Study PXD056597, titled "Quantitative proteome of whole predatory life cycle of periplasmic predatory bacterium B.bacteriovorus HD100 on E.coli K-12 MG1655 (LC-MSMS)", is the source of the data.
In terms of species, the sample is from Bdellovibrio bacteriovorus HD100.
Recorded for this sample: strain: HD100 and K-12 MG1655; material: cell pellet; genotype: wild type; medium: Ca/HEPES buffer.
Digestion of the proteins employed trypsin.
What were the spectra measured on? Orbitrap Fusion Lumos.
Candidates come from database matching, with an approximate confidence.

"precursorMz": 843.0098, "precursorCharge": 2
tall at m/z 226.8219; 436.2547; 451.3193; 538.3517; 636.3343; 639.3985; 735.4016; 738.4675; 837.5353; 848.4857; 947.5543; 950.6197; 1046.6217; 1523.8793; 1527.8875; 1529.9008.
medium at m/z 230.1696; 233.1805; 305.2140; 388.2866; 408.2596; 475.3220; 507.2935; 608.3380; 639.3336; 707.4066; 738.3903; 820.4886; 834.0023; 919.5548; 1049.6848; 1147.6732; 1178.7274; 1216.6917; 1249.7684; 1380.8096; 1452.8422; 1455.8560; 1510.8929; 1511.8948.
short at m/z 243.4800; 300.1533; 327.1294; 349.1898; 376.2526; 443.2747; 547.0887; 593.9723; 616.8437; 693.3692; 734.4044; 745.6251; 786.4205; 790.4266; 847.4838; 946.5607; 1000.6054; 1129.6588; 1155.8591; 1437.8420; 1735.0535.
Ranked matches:
* [TMTpro]-MAEVLVVTSK[TMTpro] | 99%
Formula: C63[13C]14H135N13[15N]4O21S
Calculated mass: 1684.0090 Da
Mass error: -2.4 ppm
Bond coverage: 9 of 9
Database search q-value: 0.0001
Source protein: Transcription factor CBF/NF-Y/archaeal histone domain-containing protein (Bd0055, Q6MRM1)
Residues: 1-10
Taxon: Bdellovibrio bacteriovorus
Precursor neutral mass: 1684.005 Da
Order taken from the database: none
Labelled peaks:
y_1	451.32
y_2	538.35
y_3	639.40
y_4	738.47
y_5	837.54
y_6	950.62
y_7	1049.68
y_8	1178.73
y_9	1249.77
b_1	436.25
b_2	507.29
b_3	636.33
b_4	735.40
b_5	848.49
b_6	947.55
b_7	1046.62
b_8	1147.67
b_8-H2O	1129.66
b_9-H2O	1216.69
a_1	408.26
a_3	608.34
a_4	707.41
a_5	820.49
a_6	919.55
parent-H2O++	834.00
AEV internal	300.15
intact tag	305.21